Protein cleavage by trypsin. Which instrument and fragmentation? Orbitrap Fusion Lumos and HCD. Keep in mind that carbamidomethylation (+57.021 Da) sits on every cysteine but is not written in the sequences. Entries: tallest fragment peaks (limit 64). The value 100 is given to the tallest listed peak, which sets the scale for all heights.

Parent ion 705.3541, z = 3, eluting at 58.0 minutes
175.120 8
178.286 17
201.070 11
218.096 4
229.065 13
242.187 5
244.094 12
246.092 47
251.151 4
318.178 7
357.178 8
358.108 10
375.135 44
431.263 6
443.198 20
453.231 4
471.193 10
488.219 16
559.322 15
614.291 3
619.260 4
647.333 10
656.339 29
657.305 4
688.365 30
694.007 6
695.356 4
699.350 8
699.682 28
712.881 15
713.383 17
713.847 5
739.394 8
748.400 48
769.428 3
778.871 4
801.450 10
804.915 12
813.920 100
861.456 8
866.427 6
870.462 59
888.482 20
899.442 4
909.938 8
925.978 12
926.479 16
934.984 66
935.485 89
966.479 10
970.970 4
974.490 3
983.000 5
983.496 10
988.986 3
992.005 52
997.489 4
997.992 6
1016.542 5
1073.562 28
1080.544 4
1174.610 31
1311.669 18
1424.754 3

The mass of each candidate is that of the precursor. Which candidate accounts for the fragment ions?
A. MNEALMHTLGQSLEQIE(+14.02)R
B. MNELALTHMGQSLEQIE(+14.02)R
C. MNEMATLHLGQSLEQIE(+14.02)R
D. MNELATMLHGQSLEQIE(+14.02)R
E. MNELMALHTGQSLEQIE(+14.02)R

Choice E, MNELMALHTGQSLEQIE(+14.02)R. Ion types: b and y; matched: 18 for A, 18 for B, 17 for C, 18 for D and 25 for E.

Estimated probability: 90%
Ions assigned:
mz,ion
175.120,y1
218.096,a2
229.065,b2-NH3
244.094,int. NE
246.092,b2
251.151,int. LH
318.178,y2
357.178,int. NEL
358.108,b3-NH3
375.135,b3
431.263,y3
453.231,int. MALH
471.193,b4-NH3
488.219,b4
559.322,y4
619.260,b5
647.333,y11-H2O^2
656.339,y11^2
657.305,b12^2
688.365,y5
699.350,p-H2O^3
699.682,p-NH3^3
712.881,y12^2
713.383,y12^2 M+1
713.847,b13^2
739.394,y13-H2O^2
748.400,y13^2
801.450,y6
804.915,y14-H2O^2
813.920,y14^2
861.456,y15-H2O^2
870.462,y15^2
888.482,y7
925.978,y16-H2O^2
926.479,y16-NH3^2
934.984,y16^2
935.485,y16^2 M+1
983.000,y17-H2O^2
983.496,y17-NH3^2
992.005,y17^2
1016.542,y8
1073.562,y9
1174.610,y10
1311.669,y11
1424.754,y12